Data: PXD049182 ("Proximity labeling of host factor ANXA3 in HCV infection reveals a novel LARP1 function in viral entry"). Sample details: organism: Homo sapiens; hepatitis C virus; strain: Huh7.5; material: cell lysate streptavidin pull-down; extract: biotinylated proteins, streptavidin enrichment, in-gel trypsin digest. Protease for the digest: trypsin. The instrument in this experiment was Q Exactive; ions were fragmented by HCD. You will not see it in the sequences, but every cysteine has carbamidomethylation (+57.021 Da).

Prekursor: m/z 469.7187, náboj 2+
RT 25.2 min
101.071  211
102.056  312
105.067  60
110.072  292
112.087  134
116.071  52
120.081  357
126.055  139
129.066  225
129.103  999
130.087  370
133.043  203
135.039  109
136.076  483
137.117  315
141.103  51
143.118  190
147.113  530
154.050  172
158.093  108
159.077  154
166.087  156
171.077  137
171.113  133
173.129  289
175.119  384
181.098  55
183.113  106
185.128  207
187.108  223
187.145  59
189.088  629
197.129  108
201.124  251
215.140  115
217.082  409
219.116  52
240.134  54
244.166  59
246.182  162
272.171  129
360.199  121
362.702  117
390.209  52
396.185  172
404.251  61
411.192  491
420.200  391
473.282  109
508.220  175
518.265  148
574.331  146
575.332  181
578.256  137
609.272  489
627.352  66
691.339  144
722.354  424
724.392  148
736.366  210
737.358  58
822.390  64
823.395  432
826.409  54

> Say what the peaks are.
[(102.056, "immonium E"), (133.043, "immonium C(cam)"), (136.076, "immonium Y"), (185.128, "y1"), (189.088, "a2"), (217.082, "b2"), (508.220, "y3"), (609.272, "y4"), (722.354, "y5")]

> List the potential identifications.
SEITYCR(+10.01) (fairly high, 95%)

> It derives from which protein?
ATP-dependent RNA helicase DHX29 (DHX29, Q7Z478, Homo sapiens), residues 1156 to 1162.

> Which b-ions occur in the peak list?
b2.